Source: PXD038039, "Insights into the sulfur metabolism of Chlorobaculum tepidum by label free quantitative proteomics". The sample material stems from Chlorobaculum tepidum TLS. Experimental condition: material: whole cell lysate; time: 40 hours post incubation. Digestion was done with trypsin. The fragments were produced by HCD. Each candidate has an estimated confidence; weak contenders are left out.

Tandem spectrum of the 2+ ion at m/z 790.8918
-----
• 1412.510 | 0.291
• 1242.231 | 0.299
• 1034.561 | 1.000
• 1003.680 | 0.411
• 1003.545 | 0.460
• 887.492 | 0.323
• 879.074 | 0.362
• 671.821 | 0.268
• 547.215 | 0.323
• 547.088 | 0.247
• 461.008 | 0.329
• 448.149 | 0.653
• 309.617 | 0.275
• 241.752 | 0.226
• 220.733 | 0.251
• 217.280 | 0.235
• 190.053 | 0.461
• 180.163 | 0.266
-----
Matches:
  (+42.01)-M(+15.99)SGGGVFTDILAAAGR	strong
Calculated monoisotopic mass: 1579.7664 Da
Precursor mass error: +1.6 ppm
Measured neutral mass: 1579.769 Da
Order not fixed by the main ion series: S2-G5, T8-R16
Assigned peaks:
ion	m/z
b1	190.053
b5	448.149
b6	547.215
y9	887.492
y10	1034.561